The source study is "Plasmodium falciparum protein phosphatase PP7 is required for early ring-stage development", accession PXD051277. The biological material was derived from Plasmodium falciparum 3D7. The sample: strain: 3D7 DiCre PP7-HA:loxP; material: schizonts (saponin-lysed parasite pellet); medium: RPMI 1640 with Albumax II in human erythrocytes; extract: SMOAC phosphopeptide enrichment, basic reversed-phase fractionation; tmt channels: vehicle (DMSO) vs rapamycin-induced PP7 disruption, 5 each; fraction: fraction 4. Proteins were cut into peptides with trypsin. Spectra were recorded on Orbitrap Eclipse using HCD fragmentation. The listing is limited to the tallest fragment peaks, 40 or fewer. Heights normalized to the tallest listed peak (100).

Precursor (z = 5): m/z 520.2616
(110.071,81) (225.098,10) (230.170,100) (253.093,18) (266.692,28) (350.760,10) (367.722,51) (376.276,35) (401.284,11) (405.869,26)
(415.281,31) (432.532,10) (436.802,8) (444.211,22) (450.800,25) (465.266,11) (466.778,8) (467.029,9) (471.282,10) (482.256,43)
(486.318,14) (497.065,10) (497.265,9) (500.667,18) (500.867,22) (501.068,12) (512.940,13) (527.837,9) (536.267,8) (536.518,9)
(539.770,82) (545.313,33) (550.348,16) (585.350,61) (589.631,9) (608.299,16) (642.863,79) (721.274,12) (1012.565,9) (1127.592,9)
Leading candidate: [TMT6plex]-IK[TMT6plex]EAAT[Phospho]DDHDNDSDRK[TMT6plex]
How sure: almost certain
Modified residues: a TMT 6/10/11-plex tag on the N-terminus, a TMT 6/10/11-plex tag on K2, phosphorylation on T6 and a TMT 6/10/11-plex tag on K16 | Elemental formula: C96[13C]12H177N27[15N]3O41P | Intensity explained: 80% | Stretches of unproven order: I1-K2, T6-D7, N11-D12, S13-D14
Annotated peaks: 230.170 intact tag | 539.770 y7++ | 110.071 imm. H | 642.863 b8-H3PO4++ | 585.350 b7-H3PO4++ | 367.722 y4++ | 482.256 y6++ | 376.276 y1 | 415.281 b3++ | 266.692 y2++ | 405.869 y8+++ | 450.800 b4++ | 500.867 parent-H3PO4^5 isotope | 444.211 y9+++ | 253.093 internal-DH | 500.667 parent-H3PO4^5 | 608.299 y8++ | 486.318 b5++ | 501.068 parent-H3PO4^5 2nd isotope | 350.760 b2++ | 225.098 internal-DH-CO | 527.837 b6-H3PO4++